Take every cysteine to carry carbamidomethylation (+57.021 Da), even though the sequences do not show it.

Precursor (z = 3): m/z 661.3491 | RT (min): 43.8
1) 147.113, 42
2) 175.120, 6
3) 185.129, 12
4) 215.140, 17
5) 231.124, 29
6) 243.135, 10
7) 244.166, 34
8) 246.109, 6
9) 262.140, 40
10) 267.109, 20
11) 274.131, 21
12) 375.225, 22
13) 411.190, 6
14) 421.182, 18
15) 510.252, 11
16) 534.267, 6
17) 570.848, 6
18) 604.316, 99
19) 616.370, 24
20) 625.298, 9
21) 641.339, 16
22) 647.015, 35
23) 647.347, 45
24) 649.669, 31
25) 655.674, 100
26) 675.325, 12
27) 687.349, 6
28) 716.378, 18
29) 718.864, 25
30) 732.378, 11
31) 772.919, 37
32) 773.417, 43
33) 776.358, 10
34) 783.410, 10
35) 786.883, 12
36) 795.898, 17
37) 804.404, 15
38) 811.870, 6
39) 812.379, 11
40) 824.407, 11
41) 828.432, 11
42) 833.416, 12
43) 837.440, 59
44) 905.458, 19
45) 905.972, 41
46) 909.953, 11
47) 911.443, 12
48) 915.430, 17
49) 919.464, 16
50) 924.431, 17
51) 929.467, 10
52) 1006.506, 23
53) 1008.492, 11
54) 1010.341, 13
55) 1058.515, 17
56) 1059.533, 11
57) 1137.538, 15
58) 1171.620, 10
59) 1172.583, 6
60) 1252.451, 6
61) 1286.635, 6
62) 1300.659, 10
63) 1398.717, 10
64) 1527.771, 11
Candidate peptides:
1) [+43.0058]-KHELLNSTREDLQLDK - 99%
Modifications: carbamylation on the N-terminus; Formula: C83H140N26O30; Theoretical neutral mass: 1981.0229 Da; Precursor error: +1.3 ppm; Explained intensity: 56%; Protein: General transcription factor II-I (GTF2I, P78347); Protein positions: 435-450; Observed mass: 1981.025 Da; Stretches of unproven order: L5-D11, L12-Q13
Labelled peaks: 147.11 [y(1)]; 262.14 [y(2)]; 375.23 [y(3)]; 616.37 [y(5)]; 716.38 [y(12) 2+]; 772.92 [y(13) 2+]; 837.44 [y(14) 2+]; 905.97 [y(15) 2+]; 604.32 [y(15) 3+]; 804.40 [b(13) 2+]; 1300.66 [y(11)-H2O]; 828.43 [y(14)-H2O 2+]; 421.18 [b(3)-NH3]; 534.27 [b(4)-NH3]; 647.35 [b(5)-NH3]; 675.33 [b(11)-NH3 2+]; 795.90 [b(13)-NH3 2+]; 909.95 [b(15)-NH3 2+]; 655.67 [precursor-NH3 3+]; 215.14 [EL-CO internal]; 243.14 [EL internal]; 267.11 [HE internal]; 773.42 [y(13) 2+ 13C]

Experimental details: In terms of species, the sample is from Homo sapiens. Sample conditions: strain: U2OS; treatment: hydroxyurea; time: 24 h; extract: His10-SUMO-2 conjugate purification (denaturing). The digest was prepared with trypsin. Fragmentation by HCD.